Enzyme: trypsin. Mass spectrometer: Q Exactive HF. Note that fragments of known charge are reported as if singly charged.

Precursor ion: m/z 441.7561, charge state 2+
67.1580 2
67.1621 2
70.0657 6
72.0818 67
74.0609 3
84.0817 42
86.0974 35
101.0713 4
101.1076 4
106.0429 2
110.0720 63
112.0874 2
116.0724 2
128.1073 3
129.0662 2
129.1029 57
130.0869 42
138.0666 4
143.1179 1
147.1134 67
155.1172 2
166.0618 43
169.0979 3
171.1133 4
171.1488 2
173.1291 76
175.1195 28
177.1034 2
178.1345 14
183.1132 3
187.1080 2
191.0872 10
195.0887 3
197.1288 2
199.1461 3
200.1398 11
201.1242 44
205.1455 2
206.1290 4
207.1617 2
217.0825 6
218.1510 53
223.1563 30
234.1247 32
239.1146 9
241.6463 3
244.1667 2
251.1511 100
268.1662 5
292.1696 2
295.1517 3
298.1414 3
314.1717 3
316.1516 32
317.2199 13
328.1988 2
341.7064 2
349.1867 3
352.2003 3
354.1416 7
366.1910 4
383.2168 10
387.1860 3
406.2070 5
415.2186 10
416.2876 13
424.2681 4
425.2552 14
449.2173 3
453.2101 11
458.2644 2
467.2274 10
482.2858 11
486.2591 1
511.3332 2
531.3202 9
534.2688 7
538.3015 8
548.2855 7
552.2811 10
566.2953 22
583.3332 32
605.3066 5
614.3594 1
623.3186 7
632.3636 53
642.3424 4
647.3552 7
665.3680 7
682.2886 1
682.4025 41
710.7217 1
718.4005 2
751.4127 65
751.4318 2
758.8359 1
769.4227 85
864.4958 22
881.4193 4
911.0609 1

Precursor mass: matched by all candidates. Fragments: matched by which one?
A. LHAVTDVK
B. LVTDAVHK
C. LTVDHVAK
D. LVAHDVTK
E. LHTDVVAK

E.

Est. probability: 99%
Peak identities: V immonium 72.0818, T immonium 74.0609, K-17 immonium 84.0817, L/I immonium 86.0974, K immonium 101.1076, H immonium 110.0720, y1-18 129.1029, y1-17 130.0869, int VA-28 143.1179, y1 147.1134, int VA 171.1133, int VV-28 171.1488, int VV 199.1461, y2-18 200.1398, y2-17 201.1242, int TD 217.0825, y2 218.1510, a2 223.1563, int HT 239.1146, b2 251.1511, int TDV-18 298.1414, int DVV 314.1717, int TDV 316.1516, y3 317.2199, b3 352.2003, int HTD 354.1416, int TDVV 415.2186, y4 416.2876, b4-18 449.2173, int HTDV 453.2101, b4 467.2274, y5 531.3202, a5 538.3015, b5-18 548.2855, b5 566.2953, y6-18 614.3594, y6 632.3636, b6-18 647.3552, b6 665.3680, y7-18 751.4127, y7 769.4227